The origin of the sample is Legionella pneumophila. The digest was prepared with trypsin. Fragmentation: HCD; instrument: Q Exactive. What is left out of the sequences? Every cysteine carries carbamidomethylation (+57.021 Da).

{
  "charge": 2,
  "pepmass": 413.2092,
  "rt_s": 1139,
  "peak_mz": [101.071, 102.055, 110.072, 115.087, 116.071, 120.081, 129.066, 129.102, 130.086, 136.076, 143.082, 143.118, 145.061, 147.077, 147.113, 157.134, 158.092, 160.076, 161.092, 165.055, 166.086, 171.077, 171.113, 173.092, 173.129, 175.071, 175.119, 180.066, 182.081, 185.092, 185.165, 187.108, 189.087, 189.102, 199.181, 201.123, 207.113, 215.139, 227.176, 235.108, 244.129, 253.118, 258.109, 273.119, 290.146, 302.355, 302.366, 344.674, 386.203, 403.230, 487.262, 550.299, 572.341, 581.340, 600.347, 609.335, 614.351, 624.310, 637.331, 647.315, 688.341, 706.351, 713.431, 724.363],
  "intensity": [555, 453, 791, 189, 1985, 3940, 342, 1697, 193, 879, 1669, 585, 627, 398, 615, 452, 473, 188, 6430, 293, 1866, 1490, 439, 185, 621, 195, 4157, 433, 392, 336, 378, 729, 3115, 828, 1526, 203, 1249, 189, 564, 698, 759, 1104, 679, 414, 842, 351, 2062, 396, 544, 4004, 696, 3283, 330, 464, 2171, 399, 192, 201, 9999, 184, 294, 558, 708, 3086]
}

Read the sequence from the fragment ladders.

The precursor, m/z 413.2092 with charge state 2+, has neutral mass 824.404 Da.

y ions: C-terminus first, starting mass water plus a proton (19.018):
y1 175.119: +156.101 = R
y2 290.146: +115.027 = D
y3 403.230: +113.084 = L/I
y4 550.299: +147.069 = F
y5 637.331: +87.032 = S
y6 724.363: +87.032 = S
What is left from the last y ion to MH+: 101.05 = T

Match = TSSFLDR, mass (calc.) = 824.403 Da. The mass differences alone cannot distinguish L from I.

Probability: 0.99
Peaks accounted for: 120.081 is imm(F); 147.077 is int SS-28; 158.092 is y1-17; 161.092 is a2; 171.077 is b2-18; 175.071 is int SS; 175.119 is y1; 189.087 is b2; 207.113 is int SF-28; 235.108 is int SF; 258.109 is b3-18; 273.119 is y2-17; 290.146 is y2; 386.203 is y3-17; 403.230 is y3; 550.299 is y4; 637.331 is y5; 706.351 is y6-18; 724.363 is y6